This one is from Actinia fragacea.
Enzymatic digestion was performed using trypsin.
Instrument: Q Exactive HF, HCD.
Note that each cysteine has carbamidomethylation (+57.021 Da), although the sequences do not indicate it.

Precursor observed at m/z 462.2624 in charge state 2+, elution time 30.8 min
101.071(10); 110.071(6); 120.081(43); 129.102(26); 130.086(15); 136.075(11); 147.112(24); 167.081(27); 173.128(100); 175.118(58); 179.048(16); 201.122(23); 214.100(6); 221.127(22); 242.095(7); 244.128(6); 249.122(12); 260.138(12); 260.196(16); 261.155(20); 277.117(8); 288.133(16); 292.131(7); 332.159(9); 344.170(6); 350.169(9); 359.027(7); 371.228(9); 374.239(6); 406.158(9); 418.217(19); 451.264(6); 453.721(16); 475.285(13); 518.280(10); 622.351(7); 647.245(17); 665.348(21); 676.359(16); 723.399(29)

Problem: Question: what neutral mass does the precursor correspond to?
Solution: 922.510 Da; that is (m/z − 1.00728) times 2.

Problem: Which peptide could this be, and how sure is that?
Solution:
  TVTFTINK	99%

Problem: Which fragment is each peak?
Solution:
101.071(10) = n/a; 110.071(6) = n/a; 120.081(43) = imm F; 129.102(26) = y1-H2O; 130.086(15) = y1-NH3; 136.075(11) = n/a; 147.112(24) = y1; 167.081(27) = n/a; 173.128(100) = a2; 175.118(58) = n/a; 179.048(16) = n/a; 201.122(23) = b2; 214.100(6) = n/a; 221.127(22) = internal TF-CO; 242.095(7) = n/a; 244.128(6) = y2-NH3; 249.122(12) = internal TF; 260.138(12) = n/a; 260.196(16) = n/a; 261.155(20) = y2; 277.117(8) = n/a; 288.133(16) = n/a; 292.131(7) = n/a; 332.159(9) = internal TFT-H2O; 344.170(6) = n/a; 350.169(9) = internal TFT; 359.027(7) = n/a; 371.228(9) = n/a; 374.239(6) = y3; 406.158(9) = n/a; 418.217(19) = n/a; 451.264(6) = n/a; 453.721(16) = n/a; 475.285(13) = y4; 518.280(10) = n/a; 622.351(7) = y5; 647.245(17) = n/a; 665.348(21) = n/a; 676.359(16) = n/a; 723.399(29) = y6

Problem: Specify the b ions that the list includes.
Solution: b2.

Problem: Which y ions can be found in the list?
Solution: y1, y2, y3, y4, y5 and y6.

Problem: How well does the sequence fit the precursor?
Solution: The calculated value is m/z 462.2635, and the resulting error is -2.3 ppm.